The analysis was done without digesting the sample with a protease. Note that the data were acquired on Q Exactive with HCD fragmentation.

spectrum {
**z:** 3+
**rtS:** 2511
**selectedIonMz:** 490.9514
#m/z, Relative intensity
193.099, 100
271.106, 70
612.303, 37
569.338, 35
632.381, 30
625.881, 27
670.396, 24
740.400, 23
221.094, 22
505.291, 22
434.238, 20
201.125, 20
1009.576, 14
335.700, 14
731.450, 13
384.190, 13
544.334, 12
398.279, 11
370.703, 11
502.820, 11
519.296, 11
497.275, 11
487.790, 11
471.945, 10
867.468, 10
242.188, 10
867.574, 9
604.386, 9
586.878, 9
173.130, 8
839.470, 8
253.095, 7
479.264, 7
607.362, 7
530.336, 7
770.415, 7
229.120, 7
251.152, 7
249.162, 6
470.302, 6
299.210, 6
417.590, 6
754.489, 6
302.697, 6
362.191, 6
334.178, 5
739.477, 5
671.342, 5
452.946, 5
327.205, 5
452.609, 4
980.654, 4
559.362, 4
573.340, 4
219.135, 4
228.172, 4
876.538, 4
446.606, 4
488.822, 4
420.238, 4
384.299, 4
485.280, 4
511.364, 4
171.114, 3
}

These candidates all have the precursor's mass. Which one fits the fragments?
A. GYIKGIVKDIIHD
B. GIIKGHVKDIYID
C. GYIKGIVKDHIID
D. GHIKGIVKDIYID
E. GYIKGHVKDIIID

The answer is A. Matching the b and y ions to the spectrum gives 19 for A, 1 for B, 16 for C, 0 for D and 7 for E.

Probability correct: 99%
Ion assignments: 171.114 = int. GI, 193.099 = a_2, 201.125 = int. DI-CO, 221.094 = b_2, 228.172 = int. VK, 229.120 = int. DI, 242.188 = int. IK, 251.152 = int. IH, 253.095 = y_2-H2O, 271.106 = y_2, 299.210 = int. IKG, 334.178 = b_3, 362.191 = y_6-NH3^2+, 370.703 = y_6^2+, 384.190 = y_3, 398.279 = int. KGIV, 417.590 = y_11^3+, 420.238 = y_7^2+, 470.302 = int. KDII, 471.945 = y_12^3+, 479.264 = y_4-H2O, 485.280 = parent-NH3^3+, 487.790 = b_9^2+, 497.275 = y_4, 505.291 = y_9^2+, 519.296 = b_5, 544.334 = b_10^2+, 569.338 = y_10^2+, 604.386 = a_6, 612.303 = y_5, 625.881 = y_11^2+, 632.381 = b_6, 731.450 = b_7, 740.400 = y_6, 839.470 = y_7, 1009.576 = y_9